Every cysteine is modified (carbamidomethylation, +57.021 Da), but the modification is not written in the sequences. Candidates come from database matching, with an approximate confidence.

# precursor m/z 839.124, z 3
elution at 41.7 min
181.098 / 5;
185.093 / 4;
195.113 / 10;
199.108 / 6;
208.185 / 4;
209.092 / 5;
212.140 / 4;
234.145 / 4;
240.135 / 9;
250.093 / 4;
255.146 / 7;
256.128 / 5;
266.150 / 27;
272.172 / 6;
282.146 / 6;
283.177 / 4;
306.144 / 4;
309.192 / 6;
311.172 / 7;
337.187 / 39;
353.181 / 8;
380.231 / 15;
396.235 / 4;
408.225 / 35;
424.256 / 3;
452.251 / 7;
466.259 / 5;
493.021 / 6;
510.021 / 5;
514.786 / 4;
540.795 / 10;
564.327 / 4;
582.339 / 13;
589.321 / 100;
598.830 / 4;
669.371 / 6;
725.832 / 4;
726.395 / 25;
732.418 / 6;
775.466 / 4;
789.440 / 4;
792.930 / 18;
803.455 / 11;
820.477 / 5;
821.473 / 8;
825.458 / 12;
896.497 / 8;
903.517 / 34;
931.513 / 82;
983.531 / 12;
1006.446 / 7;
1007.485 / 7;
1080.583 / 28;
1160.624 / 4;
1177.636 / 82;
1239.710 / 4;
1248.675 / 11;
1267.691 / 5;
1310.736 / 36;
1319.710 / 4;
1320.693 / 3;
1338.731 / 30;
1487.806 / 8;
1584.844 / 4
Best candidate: AAPRPAPAAQPPAAAPPSAVGSPAAAPR (0.99)
Theoretical neutral mass: 2514.3455 Da | From protein: CHCH domain-containing protein (CHCHD2, A0ABI7XXQ6) | Protein positions: 24-51 | Organism: Felis catus | Precursor neutral mass: 2514.350 Da | Order not shown by the fragments: A1-P3, P5-A6, P7-A8, P12-A13, P23-A26, P27-R28
Peaks accounted for: 589.321 (y13^2), 1177.636 (y13), 931.513 (b10), 337.187 (int(PAPA)), 1310.736 (a15), 408.225 (int(PAPAA)), 903.517 (a10), 1338.731 (b15), 1080.583 (y12), 266.150 (int(PAP)), 726.395 (y8), 792.930 (y18^2), 582.339 (y6), 825.458 (y9), 983.531 (y11), 803.455 (b9), 1248.675 (y14), 540.795 (y12^2), 195.113 (int(PP)), 240.135 (b3), 1487.806 (y17), 896.497 (y10), 353.181 (int(APPS)), 311.172 (int(APAA)), 255.146 (y2-NH3), 452.251 (int(PPSAV)), 282.146 (int(PPS)), 272.172 (y2), 669.371 (y7), 732.418 (b8), 256.128 (int(PSA)), 1267.691 (b14), 466.259 (b10^2), 396.235 (b4), 212.140 (a3), 1584.844 (y18), 1319.710 (y15), 598.830 (b13^2), 185.093 (int(PS)), 564.327 (b6), 514.786 (b11^2)

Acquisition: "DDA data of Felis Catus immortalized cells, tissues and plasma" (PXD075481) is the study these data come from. This sample is of Felis catus origin. The sample: material: brain tissue; health: healthy. The proteins underwent trypsin digestion. Instrument: Q Exactive HF, HCD.